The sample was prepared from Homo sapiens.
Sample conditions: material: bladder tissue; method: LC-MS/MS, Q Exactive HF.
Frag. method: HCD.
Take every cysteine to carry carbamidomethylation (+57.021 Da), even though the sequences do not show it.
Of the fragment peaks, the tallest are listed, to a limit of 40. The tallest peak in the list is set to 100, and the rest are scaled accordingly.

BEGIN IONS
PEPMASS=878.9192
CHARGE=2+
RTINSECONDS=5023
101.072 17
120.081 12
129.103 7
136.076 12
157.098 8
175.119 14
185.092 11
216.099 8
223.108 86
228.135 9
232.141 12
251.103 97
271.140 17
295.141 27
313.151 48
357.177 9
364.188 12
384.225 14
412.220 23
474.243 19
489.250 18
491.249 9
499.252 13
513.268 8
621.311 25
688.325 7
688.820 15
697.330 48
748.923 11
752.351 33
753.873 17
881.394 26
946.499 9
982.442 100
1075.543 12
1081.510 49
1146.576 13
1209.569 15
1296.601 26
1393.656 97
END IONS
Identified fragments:
175.119  y1
232.141  y2
474.243  y4
621.311  y5
752.351  y6
881.394  y7
982.442  y8
1081.510  y9
1209.569  y10
1296.601  y11
1393.656  y12
697.330  y12(2+)
753.873  y13(2+)
251.103  b2
364.188  b3
688.325  y12-18(2+)
688.820  y12-17(2+)
223.108  a2
157.098  internal PS-28
185.092  internal PS
216.099  internal SQ
228.135  internal QV
295.141  internal PSQ-18
313.151  internal PSQ
412.220  internal PSQV
513.268  internal PSQVT
101.072  Imm-Q
120.081  Imm-F
136.076  Imm-Y
Proposed sequence: SYLPSQVTEMFNQGR 0.99
Chemical formula: C76H117N21O25S
Calculated mass: 1755.8250 Da
Protein: WD repeat domain phosphoinositide-interacting protein 2 (WIPI2, Q9Y4P8)
Location: 304-318
Precursor neutral mass: 1755.824 Da
Order not shown by the fragments: S1-Y2, N12-Q13